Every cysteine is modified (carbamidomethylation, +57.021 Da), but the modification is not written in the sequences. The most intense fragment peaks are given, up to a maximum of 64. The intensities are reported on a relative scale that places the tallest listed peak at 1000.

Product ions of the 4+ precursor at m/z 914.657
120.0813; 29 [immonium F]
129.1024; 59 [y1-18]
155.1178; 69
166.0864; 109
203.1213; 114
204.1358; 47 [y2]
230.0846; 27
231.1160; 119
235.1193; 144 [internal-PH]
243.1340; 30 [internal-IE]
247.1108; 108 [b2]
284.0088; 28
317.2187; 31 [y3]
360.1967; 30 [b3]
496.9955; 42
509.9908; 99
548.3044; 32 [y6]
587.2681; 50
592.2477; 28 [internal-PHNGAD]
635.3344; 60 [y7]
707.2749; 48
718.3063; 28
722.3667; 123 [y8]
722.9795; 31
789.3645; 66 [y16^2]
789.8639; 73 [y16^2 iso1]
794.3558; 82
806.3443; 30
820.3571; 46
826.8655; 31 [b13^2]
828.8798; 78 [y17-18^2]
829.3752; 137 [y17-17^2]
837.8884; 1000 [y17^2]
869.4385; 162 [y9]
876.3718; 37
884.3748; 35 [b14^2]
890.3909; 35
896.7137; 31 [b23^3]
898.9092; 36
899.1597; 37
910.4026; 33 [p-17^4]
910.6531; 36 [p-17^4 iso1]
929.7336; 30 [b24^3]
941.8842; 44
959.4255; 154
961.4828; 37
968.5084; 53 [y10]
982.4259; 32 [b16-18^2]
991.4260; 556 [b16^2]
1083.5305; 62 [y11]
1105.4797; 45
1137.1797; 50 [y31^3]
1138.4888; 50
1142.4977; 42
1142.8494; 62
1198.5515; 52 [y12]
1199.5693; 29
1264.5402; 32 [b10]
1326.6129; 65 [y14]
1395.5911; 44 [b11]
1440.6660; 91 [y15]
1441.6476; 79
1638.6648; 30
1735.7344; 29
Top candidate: VM[Oxidation]IEEEMKEEMKEDVDPHNGADDVFSSSGSLGK, high, 95%
Mods: oxidation on M2
Formula: C151H239N39O60S3
Theoretical neutral mass: 3654.6012 Da
Share of listed intensity explained: 68%
Species: Homo sapiens
Measured neutral mass: 3654.599 Da
Residues the ladder does not order: V1-M2, E4-E10, K12-E13, V15-D16, G20-A21, S28-S30, G32-K33

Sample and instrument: Species: Homo sapiens. The peptides result from digestion with trypsin. Fragmentation mode: HCD.